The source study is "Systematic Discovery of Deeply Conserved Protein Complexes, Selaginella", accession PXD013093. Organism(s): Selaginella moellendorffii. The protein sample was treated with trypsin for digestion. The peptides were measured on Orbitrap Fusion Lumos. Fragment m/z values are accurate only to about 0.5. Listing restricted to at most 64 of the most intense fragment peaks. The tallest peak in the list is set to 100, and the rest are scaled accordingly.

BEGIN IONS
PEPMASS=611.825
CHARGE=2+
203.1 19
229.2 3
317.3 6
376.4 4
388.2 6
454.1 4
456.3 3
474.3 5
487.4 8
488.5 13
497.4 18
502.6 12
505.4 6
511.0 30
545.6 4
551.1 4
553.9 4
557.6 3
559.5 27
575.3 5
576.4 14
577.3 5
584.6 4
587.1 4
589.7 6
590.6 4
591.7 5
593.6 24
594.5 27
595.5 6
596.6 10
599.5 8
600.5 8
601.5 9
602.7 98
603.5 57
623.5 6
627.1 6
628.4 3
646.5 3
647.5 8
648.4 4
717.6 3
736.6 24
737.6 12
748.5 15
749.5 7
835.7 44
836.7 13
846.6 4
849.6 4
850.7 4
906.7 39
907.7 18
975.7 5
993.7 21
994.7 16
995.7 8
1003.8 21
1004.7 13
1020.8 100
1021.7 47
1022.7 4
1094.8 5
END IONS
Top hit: KVEEHLVANPS
P(correct): 99%
Monoisotopic mass: 1221.6354 Da; Cleavages seen: 8 of 10; Neutral mass: 1221.635 Da; Specificity: one end was not made by the enzyme
Peak annotations:
- y2, 203.1
- y3, 317.3
- y4, 388.2
- y5, 487.4
- y6, 600.5
- y9, 995.7
- y10, 1094.8
- b5, 623.5
- b6, 736.6
- b7, 835.7
- b8, 906.7
- b9, 1020.8
- b9++, 511.0
- b10++, 559.5
- y8-NH3, 849.6
- b9-NH3, 1003.8
- precursor-H2O++, 602.7
- b7 isotope, 836.7
- b8 isotope, 907.7
- b9-NH3 isotope, 1004.7
- b9 isotope, 1021.7